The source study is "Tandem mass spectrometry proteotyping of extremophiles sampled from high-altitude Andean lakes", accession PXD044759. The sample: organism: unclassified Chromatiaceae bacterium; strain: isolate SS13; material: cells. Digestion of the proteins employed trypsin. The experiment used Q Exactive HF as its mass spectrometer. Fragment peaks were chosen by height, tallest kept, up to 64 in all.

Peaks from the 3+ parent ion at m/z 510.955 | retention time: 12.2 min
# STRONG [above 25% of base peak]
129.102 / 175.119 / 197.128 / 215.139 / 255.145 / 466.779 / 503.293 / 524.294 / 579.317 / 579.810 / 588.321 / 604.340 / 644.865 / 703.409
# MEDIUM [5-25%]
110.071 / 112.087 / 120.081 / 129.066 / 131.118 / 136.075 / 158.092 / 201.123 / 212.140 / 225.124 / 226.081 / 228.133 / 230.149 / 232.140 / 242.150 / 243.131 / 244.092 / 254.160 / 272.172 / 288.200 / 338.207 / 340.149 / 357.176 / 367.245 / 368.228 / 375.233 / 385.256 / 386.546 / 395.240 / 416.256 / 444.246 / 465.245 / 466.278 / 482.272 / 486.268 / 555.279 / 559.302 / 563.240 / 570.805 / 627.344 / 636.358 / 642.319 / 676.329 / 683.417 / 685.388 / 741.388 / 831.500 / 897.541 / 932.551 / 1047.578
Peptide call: EILQDTKVTQSLR [0.99]
Elemental formula: C65H115N19O23 | Share of listed intensity explained: 64% | Bond coverage: 11 of 12 | Observed mass: 1529.843 Da | Order not fixed by the main ion series: E1-I2
Peak identities: {"579.810": "y10-NH3^2", "604.340": "y5", "703.409": "y6", "215.139": "a2", "644.865": "y11^2", "524.294": "y9^2", "466.779": "y8^2", "175.119": "y1", "579.317": "y10-H2O^2", "503.293": "y4", "588.321": "y10^2", "1047.578": "y9", "375.233": "y3", "242.150": "int. LQ", "416.256": "y7^2", "932.551": "y8", "831.500": "y7", "225.124": "b2-H2O", "212.140": "int. TK-H2O", "243.131": "b2", "244.092": "int. QD", "230.149": "int. TK", "112.087": "imm. R-NH3", "338.207": "b3-H2O", "357.176": "int. LQD", "158.092": "y1-NH3", "444.246": "int. DTKV", "288.200": "y2", "486.268": "y4-NH3", "201.123": "int. VT"}